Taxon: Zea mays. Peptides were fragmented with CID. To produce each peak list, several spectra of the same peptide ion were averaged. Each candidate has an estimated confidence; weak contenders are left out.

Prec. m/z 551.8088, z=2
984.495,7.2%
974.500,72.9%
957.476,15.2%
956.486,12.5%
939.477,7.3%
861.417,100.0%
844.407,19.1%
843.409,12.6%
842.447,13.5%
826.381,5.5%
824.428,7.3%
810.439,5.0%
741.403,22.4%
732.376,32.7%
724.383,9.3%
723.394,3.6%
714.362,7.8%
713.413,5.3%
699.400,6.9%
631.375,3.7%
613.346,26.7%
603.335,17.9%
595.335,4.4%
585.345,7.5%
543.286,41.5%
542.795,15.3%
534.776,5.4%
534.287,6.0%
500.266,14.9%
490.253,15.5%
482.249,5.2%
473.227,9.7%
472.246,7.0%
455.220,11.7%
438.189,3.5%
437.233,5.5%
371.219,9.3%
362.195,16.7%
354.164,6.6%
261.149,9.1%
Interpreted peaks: [(261.15, "y2"), (362.20, "y3"), (490.25, "y4"), (603.34, "y5"), (732.38, "y6"), (861.42, "y7"), (974.50, "y8"), (371.22, "b3"), (500.27, "b4"), (613.35, "b5"), (741.40, "b6"), (842.45, "b7"), (956.49, "b8"), (472.25, "y4-H2O"), (473.23, "y4-NH3"), (714.36, "y6-H2O"), (843.41, "y7-H2O"), (957.48, "y8-NH3"), (482.25, "b4-H2O"), (595.34, "b5-H2O"), (723.39, "b6-H2O"), (724.38, "b6-NH3"), (824.43, "b7-H2O"), (585.35, "a5"), (713.41, "a6"), (542.80, "p-H2O^2+"), (543.29, "p-NH3^2+")]
Sequence: KLEELQTNK
Confidence: secure
Mods: none; Chemical formula: C47H83N13O17; Matched intensity: 85%; Residues the ladder does not order: none